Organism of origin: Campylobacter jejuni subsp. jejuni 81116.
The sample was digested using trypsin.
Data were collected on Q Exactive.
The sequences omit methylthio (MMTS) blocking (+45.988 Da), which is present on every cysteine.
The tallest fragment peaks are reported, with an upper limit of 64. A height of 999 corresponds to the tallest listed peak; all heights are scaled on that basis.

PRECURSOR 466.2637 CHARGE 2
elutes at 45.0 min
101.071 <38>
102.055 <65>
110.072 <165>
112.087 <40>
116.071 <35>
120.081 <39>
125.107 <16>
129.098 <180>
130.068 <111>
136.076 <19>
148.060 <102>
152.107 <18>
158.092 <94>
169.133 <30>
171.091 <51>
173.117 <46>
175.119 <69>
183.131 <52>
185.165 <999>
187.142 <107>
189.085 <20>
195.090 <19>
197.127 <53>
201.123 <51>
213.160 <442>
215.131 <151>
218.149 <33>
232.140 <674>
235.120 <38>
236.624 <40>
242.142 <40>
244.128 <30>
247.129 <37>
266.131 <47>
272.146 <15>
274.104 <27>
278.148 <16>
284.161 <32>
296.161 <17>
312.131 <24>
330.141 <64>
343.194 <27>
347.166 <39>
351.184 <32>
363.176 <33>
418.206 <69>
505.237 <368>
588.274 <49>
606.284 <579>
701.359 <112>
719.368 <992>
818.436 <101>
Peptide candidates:
* LVLTSADGR 99%
PTMs: none; Elemental formula: C39H70N12O14; Explained intensity: 73%; Cleavages seen: 8 of 8; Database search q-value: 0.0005
Ions assigned:
185.165,a2+
719.368,y7+
232.140,y2+
606.284,y6+
213.160,b2+
505.237,y5+
701.359,y7-H2O+
818.436,y8+
158.092,y1-NH3+
418.206,y4+
175.119,y1+
330.141,y3-NH3+
588.274,y6-H2O+
112.087,imm(R-NH3)
347.166,y3+
351.184,y7-H2O++
274.104,internal-SAD
189.085,internal-TS